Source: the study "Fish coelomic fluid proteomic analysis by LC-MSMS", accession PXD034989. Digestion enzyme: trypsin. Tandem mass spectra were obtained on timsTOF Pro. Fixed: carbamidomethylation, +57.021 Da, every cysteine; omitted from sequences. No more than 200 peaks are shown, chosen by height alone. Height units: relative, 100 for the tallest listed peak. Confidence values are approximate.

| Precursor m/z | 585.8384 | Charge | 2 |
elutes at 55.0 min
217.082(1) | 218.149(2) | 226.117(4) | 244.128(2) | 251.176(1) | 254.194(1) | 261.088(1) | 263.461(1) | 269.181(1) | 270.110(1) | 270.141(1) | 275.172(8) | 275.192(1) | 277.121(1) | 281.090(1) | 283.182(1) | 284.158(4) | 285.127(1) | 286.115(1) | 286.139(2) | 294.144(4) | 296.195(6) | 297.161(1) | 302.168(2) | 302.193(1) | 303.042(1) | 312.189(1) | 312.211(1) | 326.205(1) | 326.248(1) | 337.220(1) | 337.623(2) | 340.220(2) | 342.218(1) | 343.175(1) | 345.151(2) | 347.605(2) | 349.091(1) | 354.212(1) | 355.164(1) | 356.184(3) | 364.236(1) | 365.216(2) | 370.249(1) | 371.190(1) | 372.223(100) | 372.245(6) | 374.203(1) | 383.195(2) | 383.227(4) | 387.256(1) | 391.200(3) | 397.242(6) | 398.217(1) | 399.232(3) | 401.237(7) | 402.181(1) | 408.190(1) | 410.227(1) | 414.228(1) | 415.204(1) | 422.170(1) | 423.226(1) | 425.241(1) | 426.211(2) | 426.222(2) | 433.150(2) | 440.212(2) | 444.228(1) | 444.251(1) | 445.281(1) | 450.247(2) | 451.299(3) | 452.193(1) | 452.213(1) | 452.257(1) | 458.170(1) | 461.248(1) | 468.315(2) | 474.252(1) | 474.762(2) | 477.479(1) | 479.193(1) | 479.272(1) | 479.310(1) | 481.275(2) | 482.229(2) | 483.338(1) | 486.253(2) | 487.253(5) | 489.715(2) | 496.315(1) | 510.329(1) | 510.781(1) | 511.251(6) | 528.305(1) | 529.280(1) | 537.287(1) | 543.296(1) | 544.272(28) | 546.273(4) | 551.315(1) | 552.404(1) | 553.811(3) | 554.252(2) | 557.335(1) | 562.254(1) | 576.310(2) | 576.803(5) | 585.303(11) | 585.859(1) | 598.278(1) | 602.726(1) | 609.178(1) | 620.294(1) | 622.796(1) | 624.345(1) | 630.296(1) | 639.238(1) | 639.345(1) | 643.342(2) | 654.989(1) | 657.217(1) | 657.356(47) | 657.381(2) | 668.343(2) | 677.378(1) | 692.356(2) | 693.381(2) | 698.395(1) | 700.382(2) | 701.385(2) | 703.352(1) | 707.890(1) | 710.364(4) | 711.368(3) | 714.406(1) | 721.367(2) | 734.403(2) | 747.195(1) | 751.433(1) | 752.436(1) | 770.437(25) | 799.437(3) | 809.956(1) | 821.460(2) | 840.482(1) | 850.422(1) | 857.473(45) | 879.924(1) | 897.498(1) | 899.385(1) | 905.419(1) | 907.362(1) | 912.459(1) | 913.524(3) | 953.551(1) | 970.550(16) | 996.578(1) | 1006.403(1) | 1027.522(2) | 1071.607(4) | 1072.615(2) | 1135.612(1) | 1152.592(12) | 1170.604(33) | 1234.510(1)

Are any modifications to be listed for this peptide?
No modifications to list.

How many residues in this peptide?
12 amino acid residues.

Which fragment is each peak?
218.149 → y_2
275.172 → y_3
372.223 → y_4
487.253 → y_5
544.272 → y_6
657.356 → y_7
770.437 → y_8
857.473 → y_9
970.550 → y_10
1071.607 → y_11
401.237 → b_4
354.212 → y_4-H2O
639.345 → y_7-H2O
752.436 → y_8-H2O
296.195 → b_3-H2O
383.227 → b_4-H2O
496.315 → b_5-H2O
226.117 → int PGA
270.110 → int GDP
284.158 → int TLS-H2O
286.139 → int IGD
302.168 → int TLS
383.195 → int IGDP
1072.615 → y_11 13C

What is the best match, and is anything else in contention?
VTLSIIGDPGAK
Estimated probability: 99%
Next best: -

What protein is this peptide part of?
Complement component C3-4 (Q9DDV9, Oncorhynchus mykiss), residues 606 to 617 (not unique: other genes encoding it, 4).

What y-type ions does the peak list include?
y2, y3, y4, y5, y6, y7, y8, y9, y10 and y11.